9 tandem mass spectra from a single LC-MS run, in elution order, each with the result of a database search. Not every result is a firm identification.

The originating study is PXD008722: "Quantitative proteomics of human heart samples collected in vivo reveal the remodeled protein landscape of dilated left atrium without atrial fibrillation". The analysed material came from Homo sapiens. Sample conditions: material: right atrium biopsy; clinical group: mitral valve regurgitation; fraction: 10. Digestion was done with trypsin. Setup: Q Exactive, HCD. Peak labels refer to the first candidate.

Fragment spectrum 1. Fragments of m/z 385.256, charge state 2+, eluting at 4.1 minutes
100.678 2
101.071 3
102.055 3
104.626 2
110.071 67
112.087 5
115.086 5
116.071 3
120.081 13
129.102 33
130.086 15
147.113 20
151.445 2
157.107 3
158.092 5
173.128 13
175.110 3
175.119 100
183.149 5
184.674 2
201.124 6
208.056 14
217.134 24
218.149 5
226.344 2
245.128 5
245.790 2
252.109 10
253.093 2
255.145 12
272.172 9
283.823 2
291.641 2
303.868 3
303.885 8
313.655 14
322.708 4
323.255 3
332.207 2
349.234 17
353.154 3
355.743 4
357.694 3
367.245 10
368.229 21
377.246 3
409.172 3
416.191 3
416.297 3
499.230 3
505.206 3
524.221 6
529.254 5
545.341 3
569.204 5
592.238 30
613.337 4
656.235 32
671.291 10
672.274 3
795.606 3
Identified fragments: -
ID: no reliable match

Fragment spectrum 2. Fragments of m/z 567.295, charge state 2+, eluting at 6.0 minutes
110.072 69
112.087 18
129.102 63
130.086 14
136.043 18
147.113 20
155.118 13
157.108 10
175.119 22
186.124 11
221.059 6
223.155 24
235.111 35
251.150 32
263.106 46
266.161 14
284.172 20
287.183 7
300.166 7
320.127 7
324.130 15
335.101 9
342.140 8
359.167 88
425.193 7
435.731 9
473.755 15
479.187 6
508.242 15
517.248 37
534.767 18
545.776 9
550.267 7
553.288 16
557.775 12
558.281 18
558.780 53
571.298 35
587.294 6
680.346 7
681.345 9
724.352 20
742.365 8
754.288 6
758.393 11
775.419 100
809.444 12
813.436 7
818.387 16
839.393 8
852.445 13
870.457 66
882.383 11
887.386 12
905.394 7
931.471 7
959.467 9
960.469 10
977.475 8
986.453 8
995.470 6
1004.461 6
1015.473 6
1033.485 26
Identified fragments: immonium R-NH3 112.087; y1-H2O 157.108; y1 175.119; b3-NH3 342.140; b3 359.167; precursor-NH3^2 558.780; y6-NH3 758.393; y6 775.419; a8 931.471; b8 959.467; b8 isotope 960.469; y8 977.475
ID: RSDPNFKNR (prob. 0.80)

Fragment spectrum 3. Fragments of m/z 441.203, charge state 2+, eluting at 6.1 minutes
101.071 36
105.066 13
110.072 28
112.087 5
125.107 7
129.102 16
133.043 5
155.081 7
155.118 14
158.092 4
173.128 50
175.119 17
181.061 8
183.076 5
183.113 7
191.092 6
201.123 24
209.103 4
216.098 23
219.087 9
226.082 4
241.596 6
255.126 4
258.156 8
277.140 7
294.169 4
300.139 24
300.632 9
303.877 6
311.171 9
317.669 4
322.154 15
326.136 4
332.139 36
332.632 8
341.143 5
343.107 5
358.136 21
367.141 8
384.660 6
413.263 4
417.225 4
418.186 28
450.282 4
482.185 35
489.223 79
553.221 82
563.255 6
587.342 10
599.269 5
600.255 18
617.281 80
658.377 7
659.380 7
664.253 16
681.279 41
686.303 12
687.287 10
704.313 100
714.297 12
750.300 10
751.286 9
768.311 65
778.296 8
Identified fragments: immonium Q 101.071; immonium R-NH3 112.087; immonium C(cam) 133.043; y1-NH3 158.092; a2 173.128; y1 175.119; b2-H2O 183.113; b2 201.123; y2-CH4SO 258.156; b3-H2O 311.171; y2 322.154; y5-NH3^2 332.632; y5^2 341.143; y6^2 384.660; y3-CH4SO 418.186; y3 482.185; y4-CH4SO 489.223; y4 553.221; y5-CH4SO 617.281; y5-NH3 664.253; y5 681.279; y6-CH4SO 704.313; y6-H2O 750.300; y6-NH3 751.286; y6 768.311
ID: LSQAC(cam)M(ox)R (prob. 0.99)
Modified residues: carbamidomethylation on C5 and oxidation on M6; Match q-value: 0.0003; Organism: Homo sapiens

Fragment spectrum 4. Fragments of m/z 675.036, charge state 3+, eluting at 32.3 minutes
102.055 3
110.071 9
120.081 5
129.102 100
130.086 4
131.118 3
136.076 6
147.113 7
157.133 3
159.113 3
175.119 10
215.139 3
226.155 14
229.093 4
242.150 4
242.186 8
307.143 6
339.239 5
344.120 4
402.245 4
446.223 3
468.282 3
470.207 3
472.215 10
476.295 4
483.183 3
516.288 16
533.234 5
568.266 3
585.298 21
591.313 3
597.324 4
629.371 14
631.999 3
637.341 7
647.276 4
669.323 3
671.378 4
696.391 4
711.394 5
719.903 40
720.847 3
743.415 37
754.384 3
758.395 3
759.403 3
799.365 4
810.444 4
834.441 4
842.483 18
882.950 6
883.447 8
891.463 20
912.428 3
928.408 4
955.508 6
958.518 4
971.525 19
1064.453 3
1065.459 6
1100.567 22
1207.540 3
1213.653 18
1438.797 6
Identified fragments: immonium E 102.055; y1 175.119; internal PK 226.155; internal NN 229.093; b2 242.186; internal PKL 339.239; internal NND 344.120; y3 402.245; internal PKLE 468.282; internal KNND 472.215; y4 516.288; b5-NH3 568.266; b5 585.298; b10^2 591.313; internal PKLEE 597.324; y5 629.371; y16^3 637.341; y11^2 671.378; internal PKLEEV 696.391; y12-NH3^2 711.394; y12^2 719.903; y6 743.415; b7 810.444; y14^2 834.441; y7 842.483; y15-NH3^2 882.950; y15-NH3^2 isotope 883.447; y15^2 891.463; y16^2 955.508; y8 971.525; y9 1100.567; y10 1213.653; y12 1438.797
ID: IKNNDPKLEEVNLNNIR (prob. 0.99)
Modified residues: none; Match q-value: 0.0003; Organism: Homo sapiens

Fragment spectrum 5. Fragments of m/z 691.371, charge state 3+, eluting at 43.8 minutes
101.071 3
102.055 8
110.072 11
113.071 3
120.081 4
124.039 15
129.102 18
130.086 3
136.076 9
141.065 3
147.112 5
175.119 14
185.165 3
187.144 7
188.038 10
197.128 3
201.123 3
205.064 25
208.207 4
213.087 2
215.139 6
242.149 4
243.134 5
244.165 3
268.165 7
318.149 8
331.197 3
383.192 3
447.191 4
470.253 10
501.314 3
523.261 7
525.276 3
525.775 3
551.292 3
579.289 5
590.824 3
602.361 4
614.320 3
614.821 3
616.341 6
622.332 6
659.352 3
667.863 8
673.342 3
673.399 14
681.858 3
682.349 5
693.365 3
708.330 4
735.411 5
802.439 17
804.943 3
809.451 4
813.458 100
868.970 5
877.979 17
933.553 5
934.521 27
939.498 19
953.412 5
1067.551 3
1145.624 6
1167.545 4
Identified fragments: -
ID: none found

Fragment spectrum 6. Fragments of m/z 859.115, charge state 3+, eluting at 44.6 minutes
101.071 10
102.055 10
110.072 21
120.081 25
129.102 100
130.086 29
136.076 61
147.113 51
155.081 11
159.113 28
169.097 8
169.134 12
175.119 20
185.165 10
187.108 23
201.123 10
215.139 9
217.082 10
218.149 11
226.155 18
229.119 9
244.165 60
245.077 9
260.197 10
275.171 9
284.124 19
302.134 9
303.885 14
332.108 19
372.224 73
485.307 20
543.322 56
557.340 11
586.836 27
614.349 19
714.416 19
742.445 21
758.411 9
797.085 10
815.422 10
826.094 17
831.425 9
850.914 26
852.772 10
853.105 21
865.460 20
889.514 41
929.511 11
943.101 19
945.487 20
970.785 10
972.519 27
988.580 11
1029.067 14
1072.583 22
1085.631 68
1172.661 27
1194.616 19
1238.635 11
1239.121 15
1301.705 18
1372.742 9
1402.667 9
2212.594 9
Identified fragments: -
ID: unknown

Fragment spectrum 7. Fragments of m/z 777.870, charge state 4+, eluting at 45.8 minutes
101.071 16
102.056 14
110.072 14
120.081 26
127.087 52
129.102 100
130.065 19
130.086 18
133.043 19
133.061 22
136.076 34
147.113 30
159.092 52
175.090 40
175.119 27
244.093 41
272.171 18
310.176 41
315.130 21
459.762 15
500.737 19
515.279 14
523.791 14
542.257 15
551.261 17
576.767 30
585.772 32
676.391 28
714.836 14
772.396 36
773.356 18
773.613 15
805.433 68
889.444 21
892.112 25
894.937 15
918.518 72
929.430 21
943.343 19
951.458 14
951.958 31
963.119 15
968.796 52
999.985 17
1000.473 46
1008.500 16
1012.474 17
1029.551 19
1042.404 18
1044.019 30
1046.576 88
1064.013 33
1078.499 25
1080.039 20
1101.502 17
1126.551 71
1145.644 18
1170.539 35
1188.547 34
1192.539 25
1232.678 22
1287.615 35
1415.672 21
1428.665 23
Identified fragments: -
ID: not identified

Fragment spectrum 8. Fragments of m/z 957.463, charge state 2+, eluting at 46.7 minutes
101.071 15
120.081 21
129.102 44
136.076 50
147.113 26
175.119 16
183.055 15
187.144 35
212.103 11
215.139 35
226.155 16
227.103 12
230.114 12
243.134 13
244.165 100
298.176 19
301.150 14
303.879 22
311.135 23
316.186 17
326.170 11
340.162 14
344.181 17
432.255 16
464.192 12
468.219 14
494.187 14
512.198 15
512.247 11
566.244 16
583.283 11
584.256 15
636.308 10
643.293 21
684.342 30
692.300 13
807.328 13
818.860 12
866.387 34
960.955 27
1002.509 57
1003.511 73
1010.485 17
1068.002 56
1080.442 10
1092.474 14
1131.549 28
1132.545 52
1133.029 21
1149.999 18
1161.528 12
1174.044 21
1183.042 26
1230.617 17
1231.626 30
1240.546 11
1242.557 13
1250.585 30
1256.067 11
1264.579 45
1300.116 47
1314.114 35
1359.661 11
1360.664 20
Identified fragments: -
ID: not identified

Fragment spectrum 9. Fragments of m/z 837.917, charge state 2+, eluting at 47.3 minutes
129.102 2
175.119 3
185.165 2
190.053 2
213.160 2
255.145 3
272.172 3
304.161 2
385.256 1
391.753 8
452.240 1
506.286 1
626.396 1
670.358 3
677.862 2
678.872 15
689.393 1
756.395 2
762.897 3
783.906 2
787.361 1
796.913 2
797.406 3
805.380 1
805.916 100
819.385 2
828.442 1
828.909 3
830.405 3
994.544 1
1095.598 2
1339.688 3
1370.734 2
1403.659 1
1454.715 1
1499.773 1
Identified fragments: y1 175.119; b1 190.053; y2-NH3 255.145; y2 272.172; y3 385.256; y6^2 391.753; y8^2 506.286; y5 626.396; y11-NH3^2 670.358; y11^2 678.872; precursor-CH4SO^2 805.916; precursor-H2O^2 828.909; y8-NH3 994.544; y9-NH3 1095.598; b11 1403.659
ID: (ac)-M(ox)EPFTNDRLQLPR (prob. 0.99)
Modified residues: acetylation on the N-terminus and oxidation on M1; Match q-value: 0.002; Organism: Homo sapiens